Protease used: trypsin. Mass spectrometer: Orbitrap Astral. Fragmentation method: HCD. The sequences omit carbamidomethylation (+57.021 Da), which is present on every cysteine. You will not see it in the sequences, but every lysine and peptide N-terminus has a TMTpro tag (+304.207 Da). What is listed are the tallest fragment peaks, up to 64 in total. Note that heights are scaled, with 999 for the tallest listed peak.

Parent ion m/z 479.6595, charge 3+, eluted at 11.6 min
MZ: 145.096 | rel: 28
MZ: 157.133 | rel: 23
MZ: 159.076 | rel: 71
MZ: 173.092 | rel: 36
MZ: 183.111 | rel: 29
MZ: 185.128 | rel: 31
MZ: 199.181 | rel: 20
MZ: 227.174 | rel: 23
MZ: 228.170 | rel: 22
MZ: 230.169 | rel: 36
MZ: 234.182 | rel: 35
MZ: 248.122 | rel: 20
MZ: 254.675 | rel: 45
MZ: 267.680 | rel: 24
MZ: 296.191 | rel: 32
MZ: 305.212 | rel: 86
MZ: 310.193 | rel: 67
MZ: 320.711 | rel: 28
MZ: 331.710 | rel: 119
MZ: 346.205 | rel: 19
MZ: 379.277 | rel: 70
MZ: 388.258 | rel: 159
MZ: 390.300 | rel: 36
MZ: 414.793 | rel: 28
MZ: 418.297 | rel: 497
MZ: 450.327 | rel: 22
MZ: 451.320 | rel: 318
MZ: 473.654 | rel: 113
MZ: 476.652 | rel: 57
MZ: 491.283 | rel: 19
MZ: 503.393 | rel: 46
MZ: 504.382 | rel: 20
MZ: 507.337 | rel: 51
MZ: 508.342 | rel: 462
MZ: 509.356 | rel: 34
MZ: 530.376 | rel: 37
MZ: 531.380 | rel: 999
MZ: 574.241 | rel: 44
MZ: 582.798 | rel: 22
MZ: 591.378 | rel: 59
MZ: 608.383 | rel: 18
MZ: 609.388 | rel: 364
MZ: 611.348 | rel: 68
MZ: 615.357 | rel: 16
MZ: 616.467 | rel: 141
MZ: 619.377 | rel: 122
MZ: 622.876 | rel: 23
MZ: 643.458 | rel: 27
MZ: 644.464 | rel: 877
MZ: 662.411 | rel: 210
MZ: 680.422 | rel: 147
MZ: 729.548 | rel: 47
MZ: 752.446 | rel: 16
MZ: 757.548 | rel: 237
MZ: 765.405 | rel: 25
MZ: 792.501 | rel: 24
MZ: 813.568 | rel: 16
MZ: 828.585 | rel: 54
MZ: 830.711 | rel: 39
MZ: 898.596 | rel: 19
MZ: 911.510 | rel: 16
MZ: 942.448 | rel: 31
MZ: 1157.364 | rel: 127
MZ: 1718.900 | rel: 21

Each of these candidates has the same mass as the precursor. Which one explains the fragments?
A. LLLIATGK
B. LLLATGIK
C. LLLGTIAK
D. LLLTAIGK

Final answer: A, LLLIATGK. Counting the matched b and y ions gives 10 for A, 4 for B, 4 for C and 6 for D.

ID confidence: 99%
Matched peaks:
451.320 → y1
508.342 → y2
254.675 → y2++
609.388 → y3
680.422 → y4
418.297 → b1
531.380 → b2
644.464 → b3
757.548 → b4
828.585 → b5
591.378 → y3-H2O
296.191 → y3-H2O++
662.411 → y4-H2O
331.710 → y4-H2O++
390.300 → a1
616.467 → a3
729.548 → a4
473.654 → precursor-H2O+++
145.096 → internal-AT-CO
157.133 → internal-IA-CO
159.076 → internal-TG
173.092 → internal-AT
185.128 → internal-IA
199.181 → internal-LL-CO
227.174 → internal-LL
305.212 → cleaved tag